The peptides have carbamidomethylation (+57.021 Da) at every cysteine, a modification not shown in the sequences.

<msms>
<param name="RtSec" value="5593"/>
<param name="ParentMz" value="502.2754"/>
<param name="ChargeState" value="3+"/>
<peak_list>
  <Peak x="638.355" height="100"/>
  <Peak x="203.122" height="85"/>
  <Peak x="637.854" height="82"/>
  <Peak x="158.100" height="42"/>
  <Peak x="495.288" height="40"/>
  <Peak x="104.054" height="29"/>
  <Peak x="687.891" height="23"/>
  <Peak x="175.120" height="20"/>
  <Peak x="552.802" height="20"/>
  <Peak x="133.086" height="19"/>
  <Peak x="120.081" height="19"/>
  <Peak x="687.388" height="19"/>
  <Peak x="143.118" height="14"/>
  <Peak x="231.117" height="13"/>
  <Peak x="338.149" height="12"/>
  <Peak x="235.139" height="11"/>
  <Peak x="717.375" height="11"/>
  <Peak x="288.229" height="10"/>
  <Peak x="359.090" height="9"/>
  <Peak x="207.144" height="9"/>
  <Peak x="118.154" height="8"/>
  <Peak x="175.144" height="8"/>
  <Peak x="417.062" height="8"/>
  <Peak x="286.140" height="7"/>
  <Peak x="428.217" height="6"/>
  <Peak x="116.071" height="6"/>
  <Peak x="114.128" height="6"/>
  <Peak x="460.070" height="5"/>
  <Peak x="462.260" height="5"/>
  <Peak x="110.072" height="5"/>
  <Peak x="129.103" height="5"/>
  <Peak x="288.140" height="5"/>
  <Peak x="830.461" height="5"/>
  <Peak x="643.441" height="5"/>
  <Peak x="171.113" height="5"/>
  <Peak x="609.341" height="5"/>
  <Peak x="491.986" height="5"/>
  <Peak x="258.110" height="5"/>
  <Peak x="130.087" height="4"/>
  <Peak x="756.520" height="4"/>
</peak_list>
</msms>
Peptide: MVGIDAAIANAFRR
ID confidence: 0.90
Mass error: +4.2 ppm | Explained intensity: 72% | Bond coverage: 6 of 13
Assigned peaks:
* 104.054 = Imm-M
* 120.081 = Imm-F
* 143.118 = internal-GI-CO
* 171.113 = internal-GI
* 175.120 = y1
* 203.122 = a2
* 231.117 = b2
* 258.110 = internal-DAA
* 286.140 = internal-GID
* 288.140 = b3
* 495.288 = y9^2
* 552.802 = y10^2
* 609.341 = y11^2
* 637.854 = y12^2
* 638.355 = y12^2 13C
* 687.388 = y13^2
* 687.891 = y13^2 13C
* 717.375 = y6-NH3
* 830.461 = y7-NH3

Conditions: Taxonomy: Homo sapiens. Fragmentation | HCD.